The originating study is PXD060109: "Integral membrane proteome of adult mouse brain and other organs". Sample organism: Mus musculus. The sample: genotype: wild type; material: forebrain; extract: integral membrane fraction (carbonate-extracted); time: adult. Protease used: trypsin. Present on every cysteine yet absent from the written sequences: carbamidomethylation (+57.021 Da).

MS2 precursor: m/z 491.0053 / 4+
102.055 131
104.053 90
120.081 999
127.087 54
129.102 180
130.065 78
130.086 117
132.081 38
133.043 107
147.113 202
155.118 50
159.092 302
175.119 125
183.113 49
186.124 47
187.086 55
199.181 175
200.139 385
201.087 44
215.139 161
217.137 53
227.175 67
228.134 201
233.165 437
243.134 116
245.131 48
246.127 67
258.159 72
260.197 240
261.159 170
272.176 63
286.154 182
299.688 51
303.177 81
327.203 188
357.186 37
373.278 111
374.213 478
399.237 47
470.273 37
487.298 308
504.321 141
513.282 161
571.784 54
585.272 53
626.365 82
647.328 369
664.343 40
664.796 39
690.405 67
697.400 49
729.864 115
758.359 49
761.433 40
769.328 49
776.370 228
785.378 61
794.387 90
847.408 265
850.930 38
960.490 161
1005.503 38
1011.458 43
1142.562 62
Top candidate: FLLEMGKHDEAWMILK
Posterior probability: 99%
Monoisotopic mass: 1959.9951 Da; Explained intensity: 54%; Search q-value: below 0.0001; Source protein: Synaptic vesicle glycoprotein 2B (Sv2b, Q8BG39); Location: 303-318; Precursor neutral mass: 1959.992 Da
What each peak is: 102.055 -> imm(E), 104.053 -> imm(M), 120.081 -> imm(F), 129.102 -> y1-H2O, 130.086 -> y1-NH3, 147.113 -> y1, 159.092 -> imm(W), 186.124 -> internal GK, 199.181 -> internal LL-CO, 201.087 -> internal EA, 215.139 -> internal LE-CO, 217.137 -> internal MI-CO, 227.175 -> internal LL, 233.165 -> a2, 243.134 -> internal LE, 245.131 -> internal MI, 260.197 -> y2, 261.159 -> b2, 373.278 -> y3, 487.298 -> y4-NH3, 504.321 -> y4, 571.784 -> y9^2, 664.343 -> y11^2, 690.405 -> y5, 729.864 -> y12^2, 761.433 -> y6, 785.378 -> y13-H2O^2, 794.387 -> y13^2, 850.930 -> y14^2, 1005.503 -> y8, 1142.562 -> y9
Probable co-eluting peptide: NIVWIAECIAQR (3+), giving 175.119 -> y1, 228.134 -> b2, 303.177 -> y2, 327.203 -> b3, 374.213 -> y3, 513.282 -> b4, 626.365 -> b5, 647.328 -> y5, 697.400 -> b6, 776.370 -> y6, 847.408 -> y7, 960.490 -> y8